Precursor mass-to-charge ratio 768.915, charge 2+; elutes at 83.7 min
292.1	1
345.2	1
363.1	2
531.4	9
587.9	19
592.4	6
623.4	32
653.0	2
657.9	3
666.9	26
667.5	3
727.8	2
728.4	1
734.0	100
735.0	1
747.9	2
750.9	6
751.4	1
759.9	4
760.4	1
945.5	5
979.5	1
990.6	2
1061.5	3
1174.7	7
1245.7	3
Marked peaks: {"y2 +SW": 292.1, "y3 +A": 363.1, "y9": 945.5, "b3 +[+304.2071]-STV": 592.4, "b5 +PA": 760.4, "b7 +TE": 990.6, "b8 +A": 1061.5, "b9 +I": 1174.7, "b10 +A": 1245.7, "y3-H2O": 345.2, "precursor-H2O++": 759.9}
Candidate sequences:
1. [+304.2071]-STVPATEAIASW 90%
Molecular formula: C63[13C]7H110N14[15N]2O22
Calculated monoisotopic mass: 1535.8156 Da
Bond coverage: 6 of 11
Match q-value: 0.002
Protein: Peptidase C39-like domain-containing protein (KY5_1182c, A0A291Q361)
Residues: 103-114
Organism: Streptomyces formicae
Precursor neutral mass: 1535.815 Da
Peptide ends: one end was not made by the enzyme
Order not fixed by the main ion series: S1-V3, P4-A5, T6-E7, S11-W12

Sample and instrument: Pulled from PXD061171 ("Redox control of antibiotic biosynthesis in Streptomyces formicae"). Origin (species): Streptomyces formicae. Experimental condition: material: whole-cell biomass; medium: SFM agar; time: 5 days growth. Enzyme: trypsin. The peptide ions were fragmented by CID; the mass spectrometer was Orbitrap Eclipse. Low-resolution MS/MS; allow 0.5 m/z on fragment masses.